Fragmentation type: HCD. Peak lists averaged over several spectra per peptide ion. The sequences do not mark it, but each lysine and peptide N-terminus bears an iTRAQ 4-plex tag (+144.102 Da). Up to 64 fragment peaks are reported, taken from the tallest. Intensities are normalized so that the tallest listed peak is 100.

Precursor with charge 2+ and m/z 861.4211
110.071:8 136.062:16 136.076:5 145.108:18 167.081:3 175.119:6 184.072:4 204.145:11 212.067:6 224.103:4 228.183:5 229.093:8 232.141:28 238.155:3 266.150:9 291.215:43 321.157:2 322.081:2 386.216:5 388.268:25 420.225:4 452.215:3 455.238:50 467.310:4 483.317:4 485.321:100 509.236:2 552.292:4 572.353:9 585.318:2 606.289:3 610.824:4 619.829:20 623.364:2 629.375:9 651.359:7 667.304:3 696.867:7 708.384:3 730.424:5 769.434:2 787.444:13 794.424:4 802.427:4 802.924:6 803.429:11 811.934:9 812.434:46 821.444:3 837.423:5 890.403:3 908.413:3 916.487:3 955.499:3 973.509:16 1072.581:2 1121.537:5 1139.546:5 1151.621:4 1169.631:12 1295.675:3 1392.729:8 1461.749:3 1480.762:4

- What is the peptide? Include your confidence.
  1. SPGS[+79.9663]PVGEGTGSPPK, high

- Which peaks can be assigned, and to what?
  cleaved tag	145.108
a1	204.145
b1	232.141
y1	291.215
int. PGS[+79.9663]	322.081
b3	386.216
y2	388.268
b4-H3PO4	455.238
y3-H2O	467.310
y3	485.321
b5-H3PO4	552.292
y4	572.353
y11^2	585.318
y12-H3PO4^2	619.829
y5	629.375
b6-H3PO4	651.359
y14-H3PO4^2	696.867
b7-H3PO4	708.384
y6	730.424
y7-H2O	769.434
y7	787.444
parent-H3PO4^2	812.434
b8-H3PO4	837.423
y8	916.487
y9-H2O	955.499
y9	973.509
y10	1072.581
b12-H3PO4	1139.546
y11-H2O	1151.621
y11	1169.631
y13-H3PO4	1295.675
y14-H3PO4	1392.729

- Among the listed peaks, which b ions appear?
  b1 and b3.

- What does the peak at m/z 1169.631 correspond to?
  The peak at m/z 1169.631 is y11: the last 11 residues (PVGEGTGSPPK), charge 1+.